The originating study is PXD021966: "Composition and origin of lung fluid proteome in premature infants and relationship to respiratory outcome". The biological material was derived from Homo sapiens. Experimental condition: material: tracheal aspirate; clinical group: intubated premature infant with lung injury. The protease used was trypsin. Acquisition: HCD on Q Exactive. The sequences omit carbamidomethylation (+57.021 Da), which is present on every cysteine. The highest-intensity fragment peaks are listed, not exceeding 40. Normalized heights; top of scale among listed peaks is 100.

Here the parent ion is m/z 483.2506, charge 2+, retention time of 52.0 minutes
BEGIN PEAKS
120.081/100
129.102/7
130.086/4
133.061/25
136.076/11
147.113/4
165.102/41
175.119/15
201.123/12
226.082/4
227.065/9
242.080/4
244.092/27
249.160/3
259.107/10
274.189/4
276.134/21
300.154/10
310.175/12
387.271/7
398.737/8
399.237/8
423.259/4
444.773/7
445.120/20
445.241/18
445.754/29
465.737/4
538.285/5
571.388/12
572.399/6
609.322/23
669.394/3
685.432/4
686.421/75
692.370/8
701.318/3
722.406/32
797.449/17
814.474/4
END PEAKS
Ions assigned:
| m/z | ion |
|---|---|
| 147.113 | y1 +K |
| 310.175 | y2 +Y |
| 423.259 | y3 +L |
| 538.285 | y4 +D |
| 609.322 | y5 +A |
| 722.406 | y6 +L |
| 244.092 | b2 +DQ |
| 129.102 | y1-H2O |
| 130.086 | y1-NH3 |
| 226.082 | b2-H2O |
| 227.065 | b2-NH3 |
| 300.154 | internal LAD |
| 136.076 | imm. Y |
Candidate: DQLADLYK
Confidence in the match: 99%
Mods: none
Precursor error: +0.1 ppm
Matched intensity: 24%
Cleavages seen: 6 of 7
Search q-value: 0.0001
Source protein: Alpha-enolase (ENO1, P06733)
Location: 274-281
Protein's organism: Homo sapiens
Precursor neutral mass: 964.487 Da
Order taken from the database: D1-Q2